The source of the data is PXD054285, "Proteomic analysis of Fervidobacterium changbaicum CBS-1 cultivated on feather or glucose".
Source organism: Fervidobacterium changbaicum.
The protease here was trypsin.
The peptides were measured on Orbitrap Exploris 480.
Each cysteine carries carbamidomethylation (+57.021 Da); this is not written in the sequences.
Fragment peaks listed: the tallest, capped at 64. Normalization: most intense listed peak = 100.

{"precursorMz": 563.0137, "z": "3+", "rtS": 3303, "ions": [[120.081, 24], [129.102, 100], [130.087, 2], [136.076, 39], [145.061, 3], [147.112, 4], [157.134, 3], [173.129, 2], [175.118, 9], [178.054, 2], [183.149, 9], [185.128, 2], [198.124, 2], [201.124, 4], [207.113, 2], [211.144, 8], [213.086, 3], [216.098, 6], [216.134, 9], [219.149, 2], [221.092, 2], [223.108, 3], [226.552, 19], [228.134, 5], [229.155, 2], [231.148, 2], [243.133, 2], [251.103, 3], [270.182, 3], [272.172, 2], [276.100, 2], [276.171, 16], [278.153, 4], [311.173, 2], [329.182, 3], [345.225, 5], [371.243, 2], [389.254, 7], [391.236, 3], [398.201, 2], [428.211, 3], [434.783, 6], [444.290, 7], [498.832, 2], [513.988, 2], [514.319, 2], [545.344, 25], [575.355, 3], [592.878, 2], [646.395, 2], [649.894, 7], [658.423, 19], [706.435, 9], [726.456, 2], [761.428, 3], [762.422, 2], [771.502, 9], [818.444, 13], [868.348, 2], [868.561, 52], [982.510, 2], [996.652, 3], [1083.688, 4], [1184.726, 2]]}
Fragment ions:
immonium F: 120.081
internal TV-CO: 173.129
y1: 175.118
internal PL-CO: 183.149
internal SK-H2O: 198.124
internal TV: 201.124
internal PL: 211.144
internal NT: 216.098
internal SK: 216.134
internal IN: 228.134
internal VVA: 270.182
b2: 276.171
internal INT-H2O: 311.173
internal INT: 329.182
y3: 345.225
b3-H2O: 371.243
b3: 389.254
y8²⁺: 434.783
y4: 444.290
y9²⁺: 498.832
y14³⁺: 513.988
y14³⁺ M+1: 514.319
y5: 545.344
y11²⁺: 592.878
y12²⁺: 649.894
y6: 658.423
y13²⁺: 706.435
y7: 771.502
y8: 868.561
y9: 996.652
y10: 1083.688
y11: 1184.726
Peptide candidates:
1) FKINTSKPLITVVAR (0.99)
Mods: none
Elemental formula: C78H135N21O20
Calculated mass: 1686.0192 Da
Error: +0.0 ppm
Species: Fervidobacterium changbaicum
Measured neutral mass: 1686.019 Da
Stretches of unproven order: V13-A14